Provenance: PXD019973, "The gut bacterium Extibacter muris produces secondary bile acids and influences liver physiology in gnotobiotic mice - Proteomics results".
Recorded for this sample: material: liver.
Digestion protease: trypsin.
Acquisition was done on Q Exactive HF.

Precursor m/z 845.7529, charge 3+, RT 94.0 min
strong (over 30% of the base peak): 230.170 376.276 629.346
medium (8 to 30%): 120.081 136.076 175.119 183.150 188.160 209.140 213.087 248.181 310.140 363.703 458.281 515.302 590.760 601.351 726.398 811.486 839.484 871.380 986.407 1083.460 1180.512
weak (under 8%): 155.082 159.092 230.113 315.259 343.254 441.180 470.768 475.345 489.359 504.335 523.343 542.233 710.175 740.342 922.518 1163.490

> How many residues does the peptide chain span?
Its length is 20 residues.

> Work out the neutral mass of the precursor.
(m/z − 1.00728) × 3 = 2534.237 Da.

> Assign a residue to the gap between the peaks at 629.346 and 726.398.
The gap equals 97.052 and corresponds to proline (P), which has a residue mass of 97.053.

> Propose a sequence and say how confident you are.
[+229.1629]-LDGNPLTQSSLPPDMYEC[+57.0215]LR - 0.99

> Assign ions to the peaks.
[(629.346, "b4+"), (230.170, "tag ion"), (1180.512, "y9+"), (871.380, "y6+"), (175.119, "y1+"), (839.484, "b6+"), (213.087, "internal PD"), (458.281, "b2+"), (1083.460, "y8+"), (986.407, "y7+"), (601.351, "a4+"), (136.076, "imm Y"), (726.398, "b5+"), (310.140, "internal PPD"), (590.760, "y9++"), (811.486, "a6+"), (515.302, "b3+"), (230.113, "internal TQ"), (315.259, "a1+"), (343.254, "b1+"), (922.518, "b7-H2O+"), (441.180, "internal PPDM"), (740.342, "y5+"), (1163.490, "y9-NH3+"), (542.233, "y8++")]